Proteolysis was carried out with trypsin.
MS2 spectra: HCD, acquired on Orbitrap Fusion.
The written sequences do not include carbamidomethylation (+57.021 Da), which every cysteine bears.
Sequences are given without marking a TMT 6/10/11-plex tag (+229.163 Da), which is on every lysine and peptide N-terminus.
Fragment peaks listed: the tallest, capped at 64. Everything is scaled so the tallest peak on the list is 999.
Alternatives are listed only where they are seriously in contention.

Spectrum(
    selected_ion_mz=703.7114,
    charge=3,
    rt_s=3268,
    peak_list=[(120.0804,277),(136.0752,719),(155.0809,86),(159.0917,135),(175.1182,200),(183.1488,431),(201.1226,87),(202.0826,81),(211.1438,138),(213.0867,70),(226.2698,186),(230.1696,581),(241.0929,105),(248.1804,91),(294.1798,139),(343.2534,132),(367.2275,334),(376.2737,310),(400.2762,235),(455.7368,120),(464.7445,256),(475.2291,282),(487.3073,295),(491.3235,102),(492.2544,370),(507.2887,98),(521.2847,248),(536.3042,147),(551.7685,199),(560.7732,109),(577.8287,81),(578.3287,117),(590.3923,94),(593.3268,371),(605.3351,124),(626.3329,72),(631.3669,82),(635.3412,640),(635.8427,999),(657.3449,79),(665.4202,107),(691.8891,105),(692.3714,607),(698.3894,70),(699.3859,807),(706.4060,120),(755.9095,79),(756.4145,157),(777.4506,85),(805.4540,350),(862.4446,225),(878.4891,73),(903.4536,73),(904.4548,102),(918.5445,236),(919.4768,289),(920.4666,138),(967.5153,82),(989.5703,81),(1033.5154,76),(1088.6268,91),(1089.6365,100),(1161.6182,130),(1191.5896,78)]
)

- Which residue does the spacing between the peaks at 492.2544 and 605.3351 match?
  The two peaks differ by 113.0807; this matches leucine or isoleucine (L/I), residue mass 113.0841.

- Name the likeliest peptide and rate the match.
  LGSPDYGNSALLSLPGYR [firm, 99%]

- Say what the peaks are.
  175.1182: y1 | 492.2544: y4 | 605.3351: y5 | 692.3714: y6 | 805.4540: y7 | 918.5445: y8 | 989.5703: y9 | 343.2534: b1 | 400.2762: b2 | 487.3073: b3 | 699.3859: b5 | 862.4446: b6 | 919.4768: b7 | 1033.5154: b8 | 1191.5896: b10 | 475.2291: y4-NH3 | 136.0752: immonium Y | 230.1696: whole tag

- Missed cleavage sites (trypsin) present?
  None.

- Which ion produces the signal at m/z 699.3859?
  The signal at m/z 699.3859 corresponds to b5, namely the first 5 residues (LGSPD), charge 1+.

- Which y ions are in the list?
  y1, y4, y5, y6, y7, y8 and y9.